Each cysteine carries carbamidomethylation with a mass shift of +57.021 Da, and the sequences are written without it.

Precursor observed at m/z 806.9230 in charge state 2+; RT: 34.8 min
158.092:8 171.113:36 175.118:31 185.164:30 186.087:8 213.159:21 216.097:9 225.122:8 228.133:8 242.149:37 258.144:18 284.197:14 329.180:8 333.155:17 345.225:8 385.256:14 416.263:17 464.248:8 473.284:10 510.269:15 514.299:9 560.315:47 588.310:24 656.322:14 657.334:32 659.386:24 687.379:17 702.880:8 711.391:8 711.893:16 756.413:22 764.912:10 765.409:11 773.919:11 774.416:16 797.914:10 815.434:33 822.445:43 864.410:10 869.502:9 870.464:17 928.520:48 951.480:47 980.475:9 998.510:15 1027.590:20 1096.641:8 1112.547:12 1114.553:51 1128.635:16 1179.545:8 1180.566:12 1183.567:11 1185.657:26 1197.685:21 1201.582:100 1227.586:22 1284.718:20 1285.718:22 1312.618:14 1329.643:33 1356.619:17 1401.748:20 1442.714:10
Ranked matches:
#1 AVLQSYEYVSQGLR (prob. 0.99)
Chemical formula: C72H113N19O23 | Calculated mass: 1611.8257 Da | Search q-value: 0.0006 | Cleavage: one end was not made by the enzyme | Residues the ladder does not order: A1-V2, G12-L13
Identified fragments: y10 1201.582 | y9 1114.553 | y8 951.480 | y5 560.315 | y7 822.445 | b2 171.113 | y11 1329.643 | y1 175.118 | y6 659.386 | y11-NH3 1312.618 | y11-H2O^2 656.322 | b3 284.197 | y10-H2O 1183.567 | prec-H2O^2 797.914 | y4 473.284 | y12 1442.714 | internal-LQS 329.180 | y1-NH3 158.092 | y3 345.225

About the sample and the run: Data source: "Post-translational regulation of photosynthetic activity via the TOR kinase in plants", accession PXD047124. Sample source (organism): Nicotiana benthamiana. The sample: material: leaf; treatment: biotin labelling; time: 2 h; extract: streptavidin enrichment of biotinylated proteins. The digest was prepared with trypsin. Fragmentation: HCD; instrument: Q Exactive.